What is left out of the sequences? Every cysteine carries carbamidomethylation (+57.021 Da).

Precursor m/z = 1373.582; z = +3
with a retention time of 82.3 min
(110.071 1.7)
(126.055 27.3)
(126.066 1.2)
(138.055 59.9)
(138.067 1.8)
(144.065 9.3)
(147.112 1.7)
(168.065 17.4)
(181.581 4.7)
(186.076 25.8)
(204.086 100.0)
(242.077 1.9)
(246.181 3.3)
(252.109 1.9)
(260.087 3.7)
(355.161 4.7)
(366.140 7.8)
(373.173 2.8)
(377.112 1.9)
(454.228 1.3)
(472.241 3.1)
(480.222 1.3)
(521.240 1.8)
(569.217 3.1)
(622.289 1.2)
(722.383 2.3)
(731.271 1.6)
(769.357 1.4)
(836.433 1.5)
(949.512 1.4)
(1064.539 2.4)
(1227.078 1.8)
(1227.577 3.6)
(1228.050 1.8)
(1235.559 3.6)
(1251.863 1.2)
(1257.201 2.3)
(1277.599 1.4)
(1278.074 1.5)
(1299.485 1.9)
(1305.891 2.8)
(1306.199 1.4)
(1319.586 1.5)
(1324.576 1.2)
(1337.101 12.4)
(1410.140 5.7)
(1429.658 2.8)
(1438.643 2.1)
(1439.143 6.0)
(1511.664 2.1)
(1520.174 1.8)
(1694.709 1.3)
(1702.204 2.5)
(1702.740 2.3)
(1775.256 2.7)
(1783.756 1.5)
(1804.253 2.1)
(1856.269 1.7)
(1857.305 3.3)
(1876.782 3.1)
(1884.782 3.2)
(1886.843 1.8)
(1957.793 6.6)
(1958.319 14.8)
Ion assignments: y_1 at 147.112, y_2 at 246.181, y_4 at 521.240, y_5 at 622.289, y_6 at 769.357, b_3 at 260.087, b_4 at 373.173, b_5 at 472.241, b_7 at 722.383, b_8 at 836.433, b_9 at 949.512, b_10 at 1064.539, b_13 at 1429.658, b_3-H2O at 242.077, b_4-H2O at 355.161, b_5-H2O at 454.228, ox HexNAc fragment at 138.055, ox HexNAc fragment at 144.065, ox HexNAc-2H2O at 168.065, ox HexNAc-H2O at 186.076, ox HexNAc at 204.086, ox HexHexNAc at 366.140, Y0^2 at 1235.559, Y1^2 at 1337.101, Y1+Fuc^2 at 1410.140, Y2^2 at 1438.643, Y2+Fuc^2 at 1511.664, internal HN at 252.109, internal TCD at 377.112, internal HNLD at 480.222, H immonium at 110.071, Y2^2 isotope at 1439.143
Proposed sequence: DGSIVIHNLDYSDN[+1647.6132]GTFTCDVK at M+1
Conf.: strong
Formula: C169H265N33O83S
Monoisotopic mass: 4116.7251 Da
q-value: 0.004
Order not shown by the fragments: D1-S3, I6-H7, Y11-D13, N14-T16, C19-D20

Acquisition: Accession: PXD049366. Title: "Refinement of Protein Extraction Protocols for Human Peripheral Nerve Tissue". Taxonomy: Homo sapiens. Recorded for this sample: material: sural nerve tissue, fresh frozen; extract: RIPA buffer, Bullet Blender. The peptides come from proteins digested with trypsin. Fragmentation: HCD; instrument: Orbitrap Eclipse.